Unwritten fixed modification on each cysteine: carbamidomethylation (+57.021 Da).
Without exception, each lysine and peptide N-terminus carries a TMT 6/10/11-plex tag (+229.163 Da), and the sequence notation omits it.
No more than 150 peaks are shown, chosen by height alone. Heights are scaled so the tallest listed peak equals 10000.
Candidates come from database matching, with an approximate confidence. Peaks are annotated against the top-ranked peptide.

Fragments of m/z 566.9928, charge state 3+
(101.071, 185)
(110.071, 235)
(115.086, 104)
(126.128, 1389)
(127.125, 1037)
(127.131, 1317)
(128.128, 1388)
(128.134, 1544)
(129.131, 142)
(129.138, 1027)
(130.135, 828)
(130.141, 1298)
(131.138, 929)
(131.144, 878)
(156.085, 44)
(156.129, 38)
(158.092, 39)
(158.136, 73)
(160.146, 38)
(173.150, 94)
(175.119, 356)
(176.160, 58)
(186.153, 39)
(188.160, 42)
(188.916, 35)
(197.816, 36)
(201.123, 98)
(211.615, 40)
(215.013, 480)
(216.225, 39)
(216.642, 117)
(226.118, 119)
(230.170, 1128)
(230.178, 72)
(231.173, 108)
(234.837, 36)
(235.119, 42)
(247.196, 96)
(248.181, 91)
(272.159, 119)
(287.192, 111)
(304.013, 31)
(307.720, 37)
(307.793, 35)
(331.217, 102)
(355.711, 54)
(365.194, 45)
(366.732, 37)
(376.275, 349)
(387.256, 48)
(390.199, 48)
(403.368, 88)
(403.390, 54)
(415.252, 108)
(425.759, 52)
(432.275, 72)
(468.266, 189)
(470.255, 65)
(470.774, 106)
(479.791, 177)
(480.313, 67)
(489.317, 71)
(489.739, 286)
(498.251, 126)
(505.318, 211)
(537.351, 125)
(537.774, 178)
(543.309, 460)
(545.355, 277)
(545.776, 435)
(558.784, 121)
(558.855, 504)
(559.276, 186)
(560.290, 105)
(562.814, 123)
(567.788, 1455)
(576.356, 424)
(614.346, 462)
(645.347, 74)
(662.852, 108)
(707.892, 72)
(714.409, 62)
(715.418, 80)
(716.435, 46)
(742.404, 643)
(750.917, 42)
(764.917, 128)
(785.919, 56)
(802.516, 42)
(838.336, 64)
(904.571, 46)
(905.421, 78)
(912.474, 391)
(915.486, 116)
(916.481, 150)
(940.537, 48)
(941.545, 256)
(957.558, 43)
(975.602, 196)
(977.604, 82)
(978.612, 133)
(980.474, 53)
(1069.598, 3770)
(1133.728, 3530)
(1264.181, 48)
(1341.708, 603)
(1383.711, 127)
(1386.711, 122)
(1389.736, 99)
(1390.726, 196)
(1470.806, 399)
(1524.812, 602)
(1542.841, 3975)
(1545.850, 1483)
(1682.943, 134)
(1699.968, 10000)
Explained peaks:
* 376.275 = y1
* 505.318 = y2
* 576.356 = y3
* 366.732 = y4²⁺
* 287.192 = b1
* 415.252 = b2
* 543.309 = b3
* 614.346 = b4
* 742.404 = b5
* 940.537 = y6-NH3
* 470.774 = y6-NH3²⁺
* 387.256 = a2
* 714.409 = a5
* 101.071 = Imm-Q
* 230.170 = cleaved tag
* 126.128 = reporter ion
* 127.125 = reporter ion
* 127.131 = reporter ion
* 128.128 = reporter ion
* 128.134 = reporter ion
* 129.131 = reporter ion
* 129.138 = reporter ion
* 130.135 = reporter ion
* 130.141 = reporter ion
* 131.138 = reporter ion
* 131.144 = reporter ion
* 231.173 = cleaved tag isotope
Candidate: GQQAQPQRAEK 90%
Mods: only the fixed ones; Molecular formula: C66[13C]8H125N21[15N]2O22; Calculated monoisotopic mass: 1697.9579 Da; Precursor mass error: -0.8 ppm; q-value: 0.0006; Protein match: Pleckstrin homology domain-containing family A member 7 (PLEKHA7, Q6IQ23); Protein positions: 383-393; Species: Homo sapiens; Neutral mass: 1697.957 Da; Order taken from the database: P6-Q7

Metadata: Biological source: Homo sapiens. Sample details: material: esophageal biopsy; multiplexed: Barrett's esophagus, paired adjacent normal and non-Barrett's control biopsies. The sample was digested using trypsin. Acquired on Q Exactive HF-X. Processing: isotope clusters collapsed and converted to charge 1; other peaks left as measured.